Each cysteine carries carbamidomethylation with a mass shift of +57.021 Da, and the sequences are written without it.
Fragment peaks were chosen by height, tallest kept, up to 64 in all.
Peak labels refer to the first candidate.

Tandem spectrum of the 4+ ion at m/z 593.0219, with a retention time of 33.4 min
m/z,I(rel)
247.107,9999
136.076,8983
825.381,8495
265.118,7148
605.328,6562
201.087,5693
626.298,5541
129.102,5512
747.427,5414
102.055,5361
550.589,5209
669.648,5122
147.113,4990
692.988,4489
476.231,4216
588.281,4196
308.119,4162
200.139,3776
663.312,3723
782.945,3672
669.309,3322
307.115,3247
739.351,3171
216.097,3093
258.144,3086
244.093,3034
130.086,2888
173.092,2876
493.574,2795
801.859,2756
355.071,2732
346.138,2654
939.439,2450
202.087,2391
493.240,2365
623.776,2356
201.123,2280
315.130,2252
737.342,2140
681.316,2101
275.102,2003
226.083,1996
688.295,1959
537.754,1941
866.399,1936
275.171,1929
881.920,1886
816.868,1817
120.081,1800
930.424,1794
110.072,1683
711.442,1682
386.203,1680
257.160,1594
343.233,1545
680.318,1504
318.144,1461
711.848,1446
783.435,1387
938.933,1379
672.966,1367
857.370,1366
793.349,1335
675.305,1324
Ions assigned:
147.113,y1
275.171,y2
476.231,y7(2+)
739.351,y12(2+)
493.240,y12(3+)
825.381,y14(2+)
550.589,y14(3+)
881.920,y15(2+)
588.281,y15(3+)
938.933,y16(2+)
626.298,y16(3+)
669.309,y17(3+)
692.988,y18(3+)
129.102,y1-18
130.086,y1-17
257.160,y2-18
258.144,y2-17
386.203,y3-18
816.868,y14-17(2+)
930.424,y16-17(2+)
275.102,b2-18
346.138,b3-18
102.055,a1
265.118,a2
173.092,internal-AE-28
201.087,internal-AE
216.097,internal-EN-28
226.083,internal-EN-18
244.093,internal-EN
315.130,internal-AEN
120.081,immonium F
136.076,immonium Y
493.574,y12(3+)+i
669.648,y17(3+)+i
939.439,y16(2+)+i
Peptide: EYAENIGDGRSPEFREN[Deamidated]EQK
Probability: 0.90
Mods: deamidation on N17
Elemental formula: C99H149N29O39
Protein match: Beta-catenin-like protein 1 (CTNNBL1, Q8WYA6)
Residues whose order the peaks leave open: E1-Y2, G7-D8, G9-E13, F14-E18

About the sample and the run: In terms of species, the sample is from Homo sapiens. Experimental condition: method: Q Exactive, LC-MS/MS. The digest was prepared with trypsin. MS2 fragmentation method: HCD.